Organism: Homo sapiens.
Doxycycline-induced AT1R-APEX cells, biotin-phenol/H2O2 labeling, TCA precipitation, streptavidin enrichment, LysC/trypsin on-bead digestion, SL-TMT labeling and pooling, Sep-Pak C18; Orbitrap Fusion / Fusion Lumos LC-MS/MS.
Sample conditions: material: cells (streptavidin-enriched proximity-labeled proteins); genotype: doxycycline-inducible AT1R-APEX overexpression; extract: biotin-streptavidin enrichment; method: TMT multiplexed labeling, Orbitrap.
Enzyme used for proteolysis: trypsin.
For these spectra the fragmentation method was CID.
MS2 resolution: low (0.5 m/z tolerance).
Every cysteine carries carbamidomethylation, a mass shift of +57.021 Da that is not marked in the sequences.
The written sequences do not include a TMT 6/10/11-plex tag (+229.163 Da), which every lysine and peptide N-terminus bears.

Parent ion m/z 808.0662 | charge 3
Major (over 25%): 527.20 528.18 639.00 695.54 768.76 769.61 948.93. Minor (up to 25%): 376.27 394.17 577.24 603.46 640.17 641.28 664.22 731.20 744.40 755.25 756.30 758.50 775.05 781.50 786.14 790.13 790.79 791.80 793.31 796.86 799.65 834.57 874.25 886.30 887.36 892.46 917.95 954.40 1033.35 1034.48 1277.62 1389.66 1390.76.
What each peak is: 527.20 is y5, 755.25 is y7, 886.30 is y8, 1033.35 is y9, 731.20 is y13++, 577.24 is b3, 664.22 is b4, 639.00 is b10++, 1389.66 is b11, 695.54 is b11++, 768.76 is b12++, 834.57 is b13++, 948.93 is b15++, 528.18 is y5 isotope, 887.36 is y8 isotope
Peptide matches:
1. SPYSPAEEDALFMDLPTGPR - 0.90
Modifications: only the fixed ones | Elemental formula: C105[13C]4H165N24[15N]O35S | Calculated monoisotopic mass: 2421.1725 Da | Precursor mass error: +1.8 ppm | Cleavages seen: 8 of 19 | Source protein: Pleckstrin homology domain-containing family A member 7 (PLEKHA7, Q6IQ23) | Residues: 363-382 | Measured neutral mass: 2421.177 Da | Order taken from the database: S1-Y3, P5-E7, E8-A10, D14-L15, P16-R20